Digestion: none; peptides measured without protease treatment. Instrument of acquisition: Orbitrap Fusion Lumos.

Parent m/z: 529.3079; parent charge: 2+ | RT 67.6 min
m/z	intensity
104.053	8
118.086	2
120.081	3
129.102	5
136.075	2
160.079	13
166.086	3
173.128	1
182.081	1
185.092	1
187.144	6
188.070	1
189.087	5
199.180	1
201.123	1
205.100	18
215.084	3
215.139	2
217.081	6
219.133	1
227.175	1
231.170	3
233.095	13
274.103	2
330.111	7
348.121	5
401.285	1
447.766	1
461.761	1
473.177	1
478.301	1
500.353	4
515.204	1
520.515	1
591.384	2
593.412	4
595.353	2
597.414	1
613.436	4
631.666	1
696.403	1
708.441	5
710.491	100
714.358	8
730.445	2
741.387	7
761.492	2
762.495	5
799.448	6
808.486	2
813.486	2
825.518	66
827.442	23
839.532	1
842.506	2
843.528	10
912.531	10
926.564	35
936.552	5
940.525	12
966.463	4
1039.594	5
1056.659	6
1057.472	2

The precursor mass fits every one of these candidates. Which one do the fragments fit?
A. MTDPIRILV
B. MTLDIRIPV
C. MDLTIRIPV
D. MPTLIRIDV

Answer: A

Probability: 99%
Fragment ions: {"104.053": "Imm-M", "118.086": "y1", "189.087": "internal-TD-CO", "199.180": "internal-IL-CO", "205.100": "a2", "215.084": "b2-H2O", "217.081": "internal-TD", "227.175": "internal-IL", "231.170": "y2", "233.095": "b2", "330.111": "b3-H2O", "348.121": "b3", "461.761": "b8-H2O++", "500.353": "y4", "593.412": "internal-PIRIL", "613.436": "y5", "710.491": "y6", "714.358": "b6", "799.448": "a7", "808.486": "y7-NH3", "825.518": "y7", "827.442": "b7", "912.531": "a8", "926.564": "y8", "940.525": "b8"}